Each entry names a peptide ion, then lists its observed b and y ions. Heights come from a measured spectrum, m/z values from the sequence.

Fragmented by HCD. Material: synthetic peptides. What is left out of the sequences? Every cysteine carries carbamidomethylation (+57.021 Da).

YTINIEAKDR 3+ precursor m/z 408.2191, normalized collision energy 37
175.119 100 y1+
245.143 8 y4++
265.118 12 b2+
290.146 25 y2+
366.206 8 y6++
418.241 25 y3+
423.227 12 y7++
489.278 88 y4+
618.321 100 y5+
731.405 42 y6+
845.448 75 y7+

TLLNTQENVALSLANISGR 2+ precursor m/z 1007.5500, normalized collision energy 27
175.119 5 y1+
215.139 42 b2+
232.140 17 y2+
319.172 60 y3+
328.223 15 b3+
432.257 17 y4+
442.266 12 b4+
543.314 12 b5+
546.299 35 y5+
617.337 48 y6+
671.372 7 b6+
672.367 3 y13++
730.421 30 y7+
736.397 2 y14++
786.921 2 y15++
800.415 11 b7+
817.453 84 y8+
843.942 2 y16++
900.484 8 y17++
914.458 6 b8+
930.537 48 y9+
1001.574 100 y10+
1013.526 19 b9+
1084.563 7 b10+
1100.642 19 y11+
1197.647 7 b11+
1214.685 33 y12+
1284.679 2 b12+
1343.728 32 y13+
1468.801 1 b14+
1471.786 21 y14+
1572.834 15 y15+
1686.877 9 y16+
1695.928 2 b16+
1799.961 2 y17+

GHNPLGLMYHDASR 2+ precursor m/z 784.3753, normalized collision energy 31
175.119 7 y1+
195.088 69 b2+
262.151 2 y2+
309.131 39 b3+
333.188 16 y3+
406.183 3 b4+
448.215 5 y4+
519.267 2 b5+
525.245 3 y9++
581.787 2 y10++
585.274 5 y5+
630.314 12 y11++
687.335 6 y12++
689.373 4 b7+
748.337 12 y6+
755.865 1 y13++
879.378 16 y7+
992.462 8 y8+
1049.483 36 y9+
1162.567 9 y10+
1259.620 100 y11+
1373.663 25 y12+